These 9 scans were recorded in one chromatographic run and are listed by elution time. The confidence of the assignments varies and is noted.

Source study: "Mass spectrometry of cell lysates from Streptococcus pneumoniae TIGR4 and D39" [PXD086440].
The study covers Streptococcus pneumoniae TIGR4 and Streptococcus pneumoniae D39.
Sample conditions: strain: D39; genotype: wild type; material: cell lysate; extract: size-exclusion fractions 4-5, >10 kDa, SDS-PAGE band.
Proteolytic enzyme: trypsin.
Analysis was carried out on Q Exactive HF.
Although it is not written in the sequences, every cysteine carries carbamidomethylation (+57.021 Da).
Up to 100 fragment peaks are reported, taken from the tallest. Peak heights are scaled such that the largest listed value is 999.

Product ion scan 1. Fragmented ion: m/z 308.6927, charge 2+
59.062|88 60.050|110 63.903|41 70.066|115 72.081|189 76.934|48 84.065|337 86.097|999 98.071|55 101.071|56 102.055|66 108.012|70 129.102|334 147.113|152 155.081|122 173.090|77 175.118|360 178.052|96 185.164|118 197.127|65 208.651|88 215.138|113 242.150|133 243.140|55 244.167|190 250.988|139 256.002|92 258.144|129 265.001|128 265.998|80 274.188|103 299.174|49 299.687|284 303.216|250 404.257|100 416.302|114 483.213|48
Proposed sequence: unidentified

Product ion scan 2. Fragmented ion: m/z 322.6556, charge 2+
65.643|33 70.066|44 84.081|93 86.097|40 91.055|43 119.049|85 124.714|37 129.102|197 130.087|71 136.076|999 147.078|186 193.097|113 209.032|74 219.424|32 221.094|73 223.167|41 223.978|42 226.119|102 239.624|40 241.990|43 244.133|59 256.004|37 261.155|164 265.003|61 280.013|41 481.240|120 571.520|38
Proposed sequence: unidentified

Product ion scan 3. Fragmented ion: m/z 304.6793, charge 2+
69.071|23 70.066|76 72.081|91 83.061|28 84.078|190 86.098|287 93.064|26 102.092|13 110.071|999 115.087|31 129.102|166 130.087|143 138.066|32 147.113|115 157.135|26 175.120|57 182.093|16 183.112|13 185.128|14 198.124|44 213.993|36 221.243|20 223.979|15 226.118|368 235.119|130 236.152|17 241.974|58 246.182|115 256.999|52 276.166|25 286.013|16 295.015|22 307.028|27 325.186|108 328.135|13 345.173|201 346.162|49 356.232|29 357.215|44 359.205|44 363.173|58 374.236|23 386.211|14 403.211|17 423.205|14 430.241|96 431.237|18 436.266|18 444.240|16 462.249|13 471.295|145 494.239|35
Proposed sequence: no confident match

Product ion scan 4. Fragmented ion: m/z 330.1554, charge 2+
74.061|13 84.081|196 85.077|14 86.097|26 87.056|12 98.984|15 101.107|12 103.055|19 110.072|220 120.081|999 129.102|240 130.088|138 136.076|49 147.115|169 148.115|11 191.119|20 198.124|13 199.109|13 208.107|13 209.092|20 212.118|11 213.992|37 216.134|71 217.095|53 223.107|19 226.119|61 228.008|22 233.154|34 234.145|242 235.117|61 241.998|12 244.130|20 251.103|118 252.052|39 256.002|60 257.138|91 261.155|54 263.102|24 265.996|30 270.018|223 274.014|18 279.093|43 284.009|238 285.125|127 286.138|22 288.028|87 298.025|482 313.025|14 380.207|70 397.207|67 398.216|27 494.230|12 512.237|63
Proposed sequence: unknown

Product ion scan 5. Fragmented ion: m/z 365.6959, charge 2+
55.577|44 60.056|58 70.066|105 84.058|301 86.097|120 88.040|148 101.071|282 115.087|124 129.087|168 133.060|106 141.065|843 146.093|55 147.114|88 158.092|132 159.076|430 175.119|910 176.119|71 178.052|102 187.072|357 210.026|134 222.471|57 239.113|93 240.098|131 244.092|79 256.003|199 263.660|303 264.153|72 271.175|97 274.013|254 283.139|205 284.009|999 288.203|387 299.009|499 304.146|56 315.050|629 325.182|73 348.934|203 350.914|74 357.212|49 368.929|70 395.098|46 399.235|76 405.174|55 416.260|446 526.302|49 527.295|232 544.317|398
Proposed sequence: unidentified

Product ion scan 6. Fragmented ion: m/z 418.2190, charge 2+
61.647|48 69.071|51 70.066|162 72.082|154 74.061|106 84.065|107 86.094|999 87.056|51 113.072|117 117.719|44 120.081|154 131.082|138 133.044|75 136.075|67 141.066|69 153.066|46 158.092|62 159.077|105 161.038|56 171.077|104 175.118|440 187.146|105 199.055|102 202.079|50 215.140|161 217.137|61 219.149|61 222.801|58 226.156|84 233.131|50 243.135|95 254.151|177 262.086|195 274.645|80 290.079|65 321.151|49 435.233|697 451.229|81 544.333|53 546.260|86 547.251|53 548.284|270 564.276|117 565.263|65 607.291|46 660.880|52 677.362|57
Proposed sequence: GTIEPYR - 70%
Fragment ions: 70.066 [P immonium], 74.061 [T immonium], 86.094 [L/I immonium], 131.082 [a2], 136.075 [Y immonium], 141.066 [b2-H2O], 158.092 [y1-NH3], 159.077 [b2], 175.118 [y1], 187.146 [int TI-CO], 215.140 [int TI], 243.135 [int IE], 254.151 [b3-H2O], 321.151 [y2-NH3], 435.233 [y3], 546.260 [y4-H2O], 547.251 [y4-NH3], 564.276 [y4], 677.362 [y5]

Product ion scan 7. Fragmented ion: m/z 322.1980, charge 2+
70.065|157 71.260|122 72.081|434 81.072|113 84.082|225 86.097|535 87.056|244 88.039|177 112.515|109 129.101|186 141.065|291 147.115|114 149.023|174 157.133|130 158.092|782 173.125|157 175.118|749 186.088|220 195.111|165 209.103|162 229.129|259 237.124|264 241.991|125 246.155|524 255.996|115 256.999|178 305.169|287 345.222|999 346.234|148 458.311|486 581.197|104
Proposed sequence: unknown

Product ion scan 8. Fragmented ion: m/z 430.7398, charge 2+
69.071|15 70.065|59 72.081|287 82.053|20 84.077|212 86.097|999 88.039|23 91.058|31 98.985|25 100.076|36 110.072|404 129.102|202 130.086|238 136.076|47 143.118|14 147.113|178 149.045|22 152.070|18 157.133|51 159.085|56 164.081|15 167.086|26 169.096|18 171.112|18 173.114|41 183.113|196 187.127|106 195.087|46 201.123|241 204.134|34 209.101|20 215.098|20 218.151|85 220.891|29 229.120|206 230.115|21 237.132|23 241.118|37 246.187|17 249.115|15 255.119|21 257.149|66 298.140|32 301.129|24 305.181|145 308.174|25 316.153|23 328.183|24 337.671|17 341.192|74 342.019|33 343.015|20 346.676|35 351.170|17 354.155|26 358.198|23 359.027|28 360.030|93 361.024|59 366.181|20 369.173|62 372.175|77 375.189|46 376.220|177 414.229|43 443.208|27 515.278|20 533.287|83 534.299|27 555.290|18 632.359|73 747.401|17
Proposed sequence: DLVDTAVK - 30%
Fragment ions: 72.081 [V immonium], 86.097 [L/I immonium], 88.039 [a1], 129.102 [y1-H2O], 130.086 [y1-NH3], 143.118 [int AV-CO], 147.113 [y1], 171.112 [int AV], 201.123 [a2], 229.120 [b2], 308.174 [y6-NH3(2+)], 328.183 [b3], 443.208 [b4], 515.278 [y5-H2O], 533.287 [y5], 632.359 [y6]

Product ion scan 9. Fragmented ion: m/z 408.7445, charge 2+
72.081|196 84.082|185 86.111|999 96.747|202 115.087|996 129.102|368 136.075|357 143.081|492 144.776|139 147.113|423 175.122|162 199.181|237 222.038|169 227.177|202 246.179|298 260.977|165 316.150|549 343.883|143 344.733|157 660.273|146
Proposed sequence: no confident match